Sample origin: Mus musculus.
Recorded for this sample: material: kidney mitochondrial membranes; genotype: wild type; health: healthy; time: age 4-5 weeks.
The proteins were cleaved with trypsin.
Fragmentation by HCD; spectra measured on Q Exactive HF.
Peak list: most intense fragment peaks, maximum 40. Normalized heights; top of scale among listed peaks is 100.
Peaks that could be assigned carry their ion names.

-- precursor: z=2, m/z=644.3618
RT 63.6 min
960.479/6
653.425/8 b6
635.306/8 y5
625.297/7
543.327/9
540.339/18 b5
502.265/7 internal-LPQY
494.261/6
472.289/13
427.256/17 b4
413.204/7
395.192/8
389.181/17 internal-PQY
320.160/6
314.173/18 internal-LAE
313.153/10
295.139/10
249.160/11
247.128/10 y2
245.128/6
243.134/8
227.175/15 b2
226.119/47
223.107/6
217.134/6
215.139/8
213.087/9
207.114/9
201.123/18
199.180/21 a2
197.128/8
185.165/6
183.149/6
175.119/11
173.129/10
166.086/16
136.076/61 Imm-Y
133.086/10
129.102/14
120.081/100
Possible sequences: {"ILAELLPQYLD": 0.99}
Elemental formula: C61H98N12O18
Theoretical neutral mass: 1286.7122 Da
Error: -2.4 ppm
Measured neutral mass: 1286.709 Da
Termini: one end was not made by the enzyme
Order not shown by the fragments: A3-E4, P7-Y9, L10-D11